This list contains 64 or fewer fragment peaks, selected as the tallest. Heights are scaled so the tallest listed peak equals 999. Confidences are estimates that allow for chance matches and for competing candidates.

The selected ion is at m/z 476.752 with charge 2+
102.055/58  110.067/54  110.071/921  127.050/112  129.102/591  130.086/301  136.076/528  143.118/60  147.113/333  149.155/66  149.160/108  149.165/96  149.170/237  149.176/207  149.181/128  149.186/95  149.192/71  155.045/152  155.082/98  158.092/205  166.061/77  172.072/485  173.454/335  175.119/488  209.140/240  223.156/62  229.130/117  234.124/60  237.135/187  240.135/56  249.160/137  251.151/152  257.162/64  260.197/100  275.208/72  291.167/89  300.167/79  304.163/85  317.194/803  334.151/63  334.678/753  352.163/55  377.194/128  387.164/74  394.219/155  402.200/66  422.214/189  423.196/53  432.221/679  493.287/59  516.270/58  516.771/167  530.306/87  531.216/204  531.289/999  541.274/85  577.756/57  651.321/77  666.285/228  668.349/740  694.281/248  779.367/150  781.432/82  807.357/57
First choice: GNIHVN[Deamidated]AAR
Est. probability: 0.99
Modifications: deamidation on N6
Intensity explained: 57%
Cleavages seen: 6 of 8
Interpreted peaks: Imm-H (110.071); b2-NH3 (155.045); y1-NH3 (158.092); b2 (172.072); y1 (175.119); int. HV-CO (209.140); int. IH-CO (223.156); y2-NH3 (229.130); int. HV (237.135); int. IH (251.151); a3 (257.162); y3-NH3 (300.167); y3 (317.194); y6++ (334.678); int. HVN[Deamidated] (352.163); a4 (394.219); b4 (422.214); int. HVN[Deamidated]A (423.196); y4 (432.221); y5 (531.289); y6-NH3 (651.321); y6 (668.349); y7 (781.432)

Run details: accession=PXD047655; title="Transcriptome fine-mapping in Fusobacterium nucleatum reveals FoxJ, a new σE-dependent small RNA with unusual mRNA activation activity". This one is from Fusobacterium nucleatum subsp. nucleatum ATCC 23726. Experimental condition: strain: ATCC 23726; material: cells; genome: NZ_CP028109.1. Enzymatic digestion was performed using trypsin. Acquired on Orbitrap Fusion with HCD.